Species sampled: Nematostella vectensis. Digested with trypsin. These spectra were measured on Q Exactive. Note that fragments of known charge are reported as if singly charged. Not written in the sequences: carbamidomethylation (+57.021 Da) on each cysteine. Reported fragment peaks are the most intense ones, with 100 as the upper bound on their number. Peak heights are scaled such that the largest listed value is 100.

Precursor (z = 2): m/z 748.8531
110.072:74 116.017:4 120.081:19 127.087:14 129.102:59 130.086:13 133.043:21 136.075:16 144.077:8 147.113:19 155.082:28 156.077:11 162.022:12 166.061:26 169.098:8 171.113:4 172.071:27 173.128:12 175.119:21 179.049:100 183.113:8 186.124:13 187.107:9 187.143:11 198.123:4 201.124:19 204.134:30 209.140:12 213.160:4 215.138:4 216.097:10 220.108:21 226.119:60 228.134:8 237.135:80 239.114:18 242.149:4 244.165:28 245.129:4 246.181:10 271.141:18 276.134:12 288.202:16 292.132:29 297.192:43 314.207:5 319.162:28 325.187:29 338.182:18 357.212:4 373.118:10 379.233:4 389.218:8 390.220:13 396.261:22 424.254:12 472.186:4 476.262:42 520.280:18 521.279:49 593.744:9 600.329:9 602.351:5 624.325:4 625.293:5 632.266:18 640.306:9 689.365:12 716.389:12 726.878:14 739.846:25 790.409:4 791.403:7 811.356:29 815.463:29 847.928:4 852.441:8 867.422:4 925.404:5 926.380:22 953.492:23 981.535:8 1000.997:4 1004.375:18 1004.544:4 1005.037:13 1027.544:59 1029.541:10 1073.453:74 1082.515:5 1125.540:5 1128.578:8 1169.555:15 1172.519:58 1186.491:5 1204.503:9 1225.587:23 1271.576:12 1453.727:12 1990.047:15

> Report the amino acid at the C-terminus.
Arginine, symbol R.

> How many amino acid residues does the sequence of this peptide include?
14 residues in total.

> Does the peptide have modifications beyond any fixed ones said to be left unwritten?
Negative.

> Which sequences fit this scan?
1) GPAVVFDGEESAYR, 99%

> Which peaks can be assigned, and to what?
120.08 imm. F | 127.09 a2 | 136.08 imm. Y | 155.08 b2 | 175.12 y1 | 198.12 a3 | 226.12 b3 | 297.19 a4 | 325.19 b4 | 338.18 y2 | 396.26 a5 | 424.25 b5 | 625.29 y5 | 739.85 prec-H2O(2+) | 811.36 y7 | 926.38 y8 | 1073.45 y9 | 1172.52 y10

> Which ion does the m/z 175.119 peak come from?
You are looking at y1 at m/z 175.119, which corresponds to the last residue (R), charge 1+.

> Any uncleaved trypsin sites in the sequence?
None were missed.

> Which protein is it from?
dihydroxy-acid dehydratase (NEMVEDRAFT_v1g239399, A7RMM9), residues 407 to 420.